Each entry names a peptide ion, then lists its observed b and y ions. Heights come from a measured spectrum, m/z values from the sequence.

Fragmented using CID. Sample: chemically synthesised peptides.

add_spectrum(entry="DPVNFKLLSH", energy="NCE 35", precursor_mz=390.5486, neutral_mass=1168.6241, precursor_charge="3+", peak_list={156.0768: (55, "y1"), 178.6001: (22, "y3(2+)"), 213.0870: (112, "b2"), 235.1421: (94, "y4(2+)"), 243.1088: (69, "y2"), 299.1896: (37, "y5(2+)"), 312.1554: (176, "b3"), 351.1845: (102, "b6(2+)"), 356.1928: (193, "y3"), 372.7238: (346, "y6(2+)"), 407.7265: (27, "b7(2+)"), 426.1983: (43, "b4"), 429.7452: (454, "y7(2+)"), 464.2686: (15, "b8(2+)"), 469.2769: (167, "y4"), 479.2794: (999, "y8(2+)"), 507.7846: (32, "b9(2+)"), 527.8058: (241, "y9(2+)"), 573.2667: (44, "b5"), 597.3719: (14, "y5"), 701.3617: (26, "b6"), 744.4403: (13, "y6"), 858.4832: (3, "y7"), 927.5298: (1, "b8")})

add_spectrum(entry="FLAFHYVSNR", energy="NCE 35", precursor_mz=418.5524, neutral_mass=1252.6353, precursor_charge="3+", peak_list={145.0846: (1, "y2(2+)"), 175.1190: (3, "y1"), 188.6006: (1, "y3(2+)"), 238.1348: (1, "y4(2+)"), 261.1598: (107, "b2"), 289.1619: (2, "y2"), 308.6657: (5, "b5(2+)"), 319.6665: (4, "y5(2+)"), 332.1969: (9, "b3"), 376.1939: (22, "y3"), 388.1959: (37, "y6(2+)"), 390.1974: (9, "b6(2+)"), 439.7316: (3, "b7(2+)"), 461.7301: (31, "y7(2+)"), 475.2623: (11, "y4"), 483.2476: (3, "b8(2+)"), 497.2487: (999, "y8(2+)"), 540.2691: (1, "b9(2+)"), 553.7907: (98, "y9(2+)"), 616.3242: (4, "b5"), 638.3256: (12, "y5"), 775.3846: (2, "y6"), 779.3875: (1, "b6"), 878.4559: (1, "b7")})

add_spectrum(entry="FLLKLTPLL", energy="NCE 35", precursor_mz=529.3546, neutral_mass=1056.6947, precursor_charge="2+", peak_list={245.1860: (39, "y2"), 261.1598: (421, "b2"), 342.2387: (828, "y3"), 358.7389: (2, "b6(2+)"), 374.2438: (94, "b3"), 399.2784: (9, "y7(2+)"), 407.2653: (327, "b7(2+)"), 443.2864: (184, "y4"), 463.8073: (928, "b8(2+)"), 502.3388: (82, "b4"), 556.3705: (42, "y5"), 615.4229: (160, "b5"), 684.4655: (170, "y6"), 716.4705: (970, "b6"), 797.5495: (999, "y7"), 813.5233: (74, "b7"), 910.6335: (19, "y8"), 926.6074: (712, "b8")})